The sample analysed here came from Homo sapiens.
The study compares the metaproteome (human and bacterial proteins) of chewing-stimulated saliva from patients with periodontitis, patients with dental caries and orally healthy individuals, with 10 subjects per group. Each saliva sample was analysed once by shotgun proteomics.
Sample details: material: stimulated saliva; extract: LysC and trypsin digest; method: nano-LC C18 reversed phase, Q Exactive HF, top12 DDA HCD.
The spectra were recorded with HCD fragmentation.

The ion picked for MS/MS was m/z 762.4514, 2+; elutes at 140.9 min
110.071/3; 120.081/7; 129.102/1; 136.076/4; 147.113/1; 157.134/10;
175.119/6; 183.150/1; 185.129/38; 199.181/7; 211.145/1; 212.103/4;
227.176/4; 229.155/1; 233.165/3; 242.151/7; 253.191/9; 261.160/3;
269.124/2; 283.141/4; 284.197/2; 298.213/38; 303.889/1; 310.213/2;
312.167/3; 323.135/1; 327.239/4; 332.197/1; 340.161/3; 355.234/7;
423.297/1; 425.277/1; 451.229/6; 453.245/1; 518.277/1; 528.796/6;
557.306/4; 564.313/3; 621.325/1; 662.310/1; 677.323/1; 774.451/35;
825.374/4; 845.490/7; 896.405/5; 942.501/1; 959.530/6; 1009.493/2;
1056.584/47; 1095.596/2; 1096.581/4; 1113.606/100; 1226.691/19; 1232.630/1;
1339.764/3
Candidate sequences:
- ALLIGPNAPLIFER - 99%
Precursor error: +0.7 ppm | Explained intensity: 84% | Backbone bonds with an ion: 10 of 13 | Observed mass: 1522.888 Da | Order not fixed by the main ion series: A1-L2, P9-L10, F12-E13
Explained peaks: y1 175.119, y3 451.229, y4 564.313, y6 774.451, y7 845.490, y8 959.530, y9 1056.584, y9++ 528.796, y10 1113.606, y10++ 557.306, y11 1226.691, y12 1339.764, b2 185.129, b3 298.213, y8-NH3 942.501, y10-H2O 1095.596, y10-NH3 1096.581, a2 157.134, internal-PL-CO 183.150, internal-LL-CO 199.181, internal-PL 211.145, internal-PN 212.103, internal-LL 227.176, internal-GPN 269.124, internal-PNA 283.141, internal-LIG 284.197, internal-GPNA 340.161, imm. F 120.081
Probably mixed in: FLAITTDC[+57.0215]LQILAYGNQESK, 3+, precursor 762.39. Ions: y1 147.113, b2 261.160, b3 332.197, y6 662.310, y7 825.374, y8 896.405, y9 1009.493